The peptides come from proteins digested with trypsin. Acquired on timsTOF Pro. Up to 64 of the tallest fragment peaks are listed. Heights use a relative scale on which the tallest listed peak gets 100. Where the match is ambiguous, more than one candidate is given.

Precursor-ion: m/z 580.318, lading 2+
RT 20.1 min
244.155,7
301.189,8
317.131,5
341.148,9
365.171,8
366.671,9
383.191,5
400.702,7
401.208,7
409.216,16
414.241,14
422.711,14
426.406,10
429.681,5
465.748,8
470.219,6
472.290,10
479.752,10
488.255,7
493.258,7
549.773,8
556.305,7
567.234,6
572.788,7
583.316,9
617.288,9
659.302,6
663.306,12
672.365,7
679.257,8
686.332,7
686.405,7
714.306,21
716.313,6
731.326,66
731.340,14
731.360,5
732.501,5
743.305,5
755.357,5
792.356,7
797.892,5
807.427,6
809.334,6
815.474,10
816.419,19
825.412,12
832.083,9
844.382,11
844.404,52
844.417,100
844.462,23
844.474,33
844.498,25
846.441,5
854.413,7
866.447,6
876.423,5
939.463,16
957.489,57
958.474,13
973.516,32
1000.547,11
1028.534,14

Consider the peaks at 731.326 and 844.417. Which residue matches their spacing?
Spacing 113.091 -> leucine or isoleucine (L/I), residue mass 113.084.

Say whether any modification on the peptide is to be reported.
Negative.

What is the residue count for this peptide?
Residue count: 11.

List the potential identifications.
{"KGNTSENLIAL": 0.99}

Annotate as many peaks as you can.
b4: 401.208
b8^2: 422.711
b5: 488.255
b6: 617.288
b7-NH3: 714.306
b7: 731.326
a8: 816.419
b8: 844.417
b9: 957.489
a10: 1000.547
b10: 1028.534

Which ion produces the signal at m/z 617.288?
m/z 617.288 represents b6, namely the first 6 residues (KGNTSE), charge 1+.